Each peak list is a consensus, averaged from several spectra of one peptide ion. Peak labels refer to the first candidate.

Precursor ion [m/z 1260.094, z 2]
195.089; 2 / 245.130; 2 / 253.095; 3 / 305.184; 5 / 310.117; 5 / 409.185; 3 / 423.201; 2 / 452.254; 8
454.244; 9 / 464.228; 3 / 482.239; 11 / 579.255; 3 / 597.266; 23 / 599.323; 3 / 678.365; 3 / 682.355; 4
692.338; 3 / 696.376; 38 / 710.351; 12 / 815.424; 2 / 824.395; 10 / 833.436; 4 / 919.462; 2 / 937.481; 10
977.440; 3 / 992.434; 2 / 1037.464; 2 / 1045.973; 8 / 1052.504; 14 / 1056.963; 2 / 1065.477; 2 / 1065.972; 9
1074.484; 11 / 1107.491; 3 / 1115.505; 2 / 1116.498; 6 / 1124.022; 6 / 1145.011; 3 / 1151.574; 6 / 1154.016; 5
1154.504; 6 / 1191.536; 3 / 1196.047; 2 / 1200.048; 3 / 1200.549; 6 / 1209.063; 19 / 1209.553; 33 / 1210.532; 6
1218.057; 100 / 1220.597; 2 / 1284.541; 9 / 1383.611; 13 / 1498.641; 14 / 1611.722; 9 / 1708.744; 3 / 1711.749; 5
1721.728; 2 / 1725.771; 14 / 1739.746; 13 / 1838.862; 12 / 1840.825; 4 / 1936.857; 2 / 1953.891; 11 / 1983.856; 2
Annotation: y3 +TGK 305.18; y4 +F 452.25; y5 +F 599.32; y6 +P 696.38; y7 +H 833.44; b5 482.24; b6 +D 597.27; b7 +L 710.35; b8 +N 824.40; b9 +L 937.48; b10 +D 1052.50; b11 +V 1151.57; y6-H2O 678.37; y7-H2O 815.42; b5-H2O 464.23; b6-H2O 579.26; b7-H2O 692.34; b9-H2O 919.46; a5 454.24; a7 682.36; int(GHD) 310.12; int(VGHD) 409.19; int(GHDL) 423.20
Top hit: STVGHDLNLDVC[Carbamidomethyl]SKC[Carbamidomethyl]HPFFTGK
Estimated confidence: firm
Mods: carbamidomethylation on C12 and carbamidomethylation on C15; Calculated mass: 2518.1733 Da; Matched intensity: 33%; Bond coverage: 12 of 21; Protein: Large ribosomal subunit protein bL31 (rpmE, P0A7M9); Organism: Escherichia coli; Order taken from the database: S1-H5, C12-C15, T20-K22

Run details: Material from Escherichia coli was analysed. Precursor fragmentation: HCD.